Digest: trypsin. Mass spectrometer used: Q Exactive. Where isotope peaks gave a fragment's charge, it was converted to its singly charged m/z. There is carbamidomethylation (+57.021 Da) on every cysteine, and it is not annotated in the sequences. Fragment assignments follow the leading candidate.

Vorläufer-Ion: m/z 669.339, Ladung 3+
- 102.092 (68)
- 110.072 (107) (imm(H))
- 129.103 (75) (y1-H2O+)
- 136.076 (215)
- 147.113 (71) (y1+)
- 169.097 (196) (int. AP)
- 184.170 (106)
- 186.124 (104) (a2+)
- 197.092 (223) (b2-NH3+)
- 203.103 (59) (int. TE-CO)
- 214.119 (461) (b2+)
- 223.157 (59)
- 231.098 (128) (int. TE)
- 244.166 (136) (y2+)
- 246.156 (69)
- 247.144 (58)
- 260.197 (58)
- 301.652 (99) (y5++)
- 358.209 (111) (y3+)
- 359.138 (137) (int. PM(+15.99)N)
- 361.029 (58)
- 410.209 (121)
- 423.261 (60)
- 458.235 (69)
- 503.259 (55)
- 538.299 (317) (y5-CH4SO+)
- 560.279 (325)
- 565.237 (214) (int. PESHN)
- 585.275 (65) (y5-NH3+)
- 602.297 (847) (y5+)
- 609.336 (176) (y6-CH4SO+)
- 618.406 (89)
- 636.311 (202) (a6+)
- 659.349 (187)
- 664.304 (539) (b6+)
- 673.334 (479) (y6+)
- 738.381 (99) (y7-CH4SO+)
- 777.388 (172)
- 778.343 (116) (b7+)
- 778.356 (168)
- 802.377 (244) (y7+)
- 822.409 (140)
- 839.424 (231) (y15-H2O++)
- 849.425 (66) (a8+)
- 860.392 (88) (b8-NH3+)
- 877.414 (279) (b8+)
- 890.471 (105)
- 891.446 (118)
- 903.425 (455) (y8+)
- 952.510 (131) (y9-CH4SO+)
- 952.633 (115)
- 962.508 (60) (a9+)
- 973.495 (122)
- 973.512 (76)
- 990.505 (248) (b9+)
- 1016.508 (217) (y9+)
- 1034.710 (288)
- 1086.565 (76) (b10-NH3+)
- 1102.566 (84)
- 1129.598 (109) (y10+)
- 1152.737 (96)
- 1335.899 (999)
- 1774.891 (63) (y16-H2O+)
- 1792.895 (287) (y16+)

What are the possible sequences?
VNPESHNVLLTEAPM(+15.99)NPK
Estimated probability: 99%
Also possible: none in contention